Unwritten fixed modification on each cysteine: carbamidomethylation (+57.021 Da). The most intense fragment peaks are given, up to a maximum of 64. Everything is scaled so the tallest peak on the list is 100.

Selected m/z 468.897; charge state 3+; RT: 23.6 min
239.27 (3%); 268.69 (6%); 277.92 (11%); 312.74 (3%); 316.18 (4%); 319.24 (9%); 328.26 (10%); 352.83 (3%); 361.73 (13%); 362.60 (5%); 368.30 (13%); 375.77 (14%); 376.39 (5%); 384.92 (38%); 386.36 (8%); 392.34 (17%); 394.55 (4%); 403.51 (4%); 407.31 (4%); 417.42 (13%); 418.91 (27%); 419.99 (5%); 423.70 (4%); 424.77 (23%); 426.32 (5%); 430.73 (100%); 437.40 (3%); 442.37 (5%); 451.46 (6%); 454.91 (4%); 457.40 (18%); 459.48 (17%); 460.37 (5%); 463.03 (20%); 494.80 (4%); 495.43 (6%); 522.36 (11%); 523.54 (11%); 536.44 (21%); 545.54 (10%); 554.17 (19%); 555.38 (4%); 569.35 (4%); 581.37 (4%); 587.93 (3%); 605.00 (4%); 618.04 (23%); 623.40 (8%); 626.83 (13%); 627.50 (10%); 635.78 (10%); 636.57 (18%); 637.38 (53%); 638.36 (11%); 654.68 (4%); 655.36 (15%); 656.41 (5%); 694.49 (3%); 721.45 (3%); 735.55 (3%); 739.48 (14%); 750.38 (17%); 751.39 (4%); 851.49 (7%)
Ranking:
- DDR[Label:13C(6)]EDITHTYK[Label:13C(6)]: 99%
Taxon: Mus musculus
Peak identities: 316.18 is y2, 554.17 is y4, 277.92 is y4++, 655.36 is y5, 328.26 is y5++, 384.92 is y6++, 442.37 is y7++, 587.93 is y9++, 430.73 is y10+++, 522.36 is b4, 637.38 is b5, 750.38 is b6, 851.49 is b7, 426.32 is b7++, 494.80 is b8++, 545.54 is b9++, 626.83 is b10++, 618.04 is b10-H2O++, 319.24 is b5++ or y5-H2O++, 375.77 is b6++ or y6-H2O++, 417.42 is y3 or b7-H2O++, 536.44 is b9-H2O++ or y4-H2O, 463.03 is p-H2O+++, 638.36 is b5 13C, 656.41 is y5 13C, 751.39 is b6 13C

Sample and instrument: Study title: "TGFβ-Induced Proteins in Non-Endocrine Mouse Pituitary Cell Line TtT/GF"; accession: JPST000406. Sample species: Mus musculus. Sample conditions: strain: TtT/GF; material: cultured cells; silac mix: vehicle (light) and SB431542 TGFβ receptor I inhibitor (heavy); fraction: fraction 4. Peptides were generated by digestion with trypsin. The experiment used LTQ Orbitrap as its mass spectrometer. Low-resolution MS/MS; allow 0.5 m/z on fragment masses.